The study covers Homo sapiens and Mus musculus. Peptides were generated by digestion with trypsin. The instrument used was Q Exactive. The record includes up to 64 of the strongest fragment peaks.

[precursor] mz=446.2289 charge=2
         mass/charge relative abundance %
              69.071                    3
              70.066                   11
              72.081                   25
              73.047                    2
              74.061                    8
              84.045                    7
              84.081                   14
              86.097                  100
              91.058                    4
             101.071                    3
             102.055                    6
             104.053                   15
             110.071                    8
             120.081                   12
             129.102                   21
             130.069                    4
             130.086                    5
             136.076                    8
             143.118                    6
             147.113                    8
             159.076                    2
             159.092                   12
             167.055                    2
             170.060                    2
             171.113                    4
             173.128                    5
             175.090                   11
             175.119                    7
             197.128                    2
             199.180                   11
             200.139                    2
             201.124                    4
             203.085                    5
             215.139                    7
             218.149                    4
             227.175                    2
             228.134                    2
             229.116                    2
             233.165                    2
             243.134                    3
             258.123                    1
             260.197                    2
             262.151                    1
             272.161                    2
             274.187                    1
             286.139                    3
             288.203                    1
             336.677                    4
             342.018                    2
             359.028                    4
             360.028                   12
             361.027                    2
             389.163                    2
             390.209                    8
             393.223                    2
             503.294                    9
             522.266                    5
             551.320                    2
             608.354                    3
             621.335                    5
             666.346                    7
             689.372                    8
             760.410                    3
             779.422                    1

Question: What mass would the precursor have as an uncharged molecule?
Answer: 890.443 Da; that is (m/z − 1.00728) times 2.

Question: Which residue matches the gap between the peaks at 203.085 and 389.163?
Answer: The gap equals 186.078 and corresponds to tryptophan (W), which has a residue mass of 186.079.

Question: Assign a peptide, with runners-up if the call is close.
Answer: MAWLSQR
Reliability: firm

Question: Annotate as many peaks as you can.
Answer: y1 = 175.119, y3 = 390.209, y4 = 503.294, y5 = 689.372, y6 = 760.410, b2 = 203.085, b3 = 389.163, y5-NH3²⁺ = 336.677, a2 = 175.090, internal-LS-CO = 173.128, internal-LS = 201.124, internal-AW = 258.123, immonium Q-NH3 = 84.045, immonium L/I = 86.097, immonium Q = 101.071, immonium M = 104.053, immonium W = 159.092

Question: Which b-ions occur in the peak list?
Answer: b2 and b3.

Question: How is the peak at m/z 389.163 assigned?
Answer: The peak at m/z 389.163 is the ion b3, which here means the first 3 residues (MAW), charge 1+.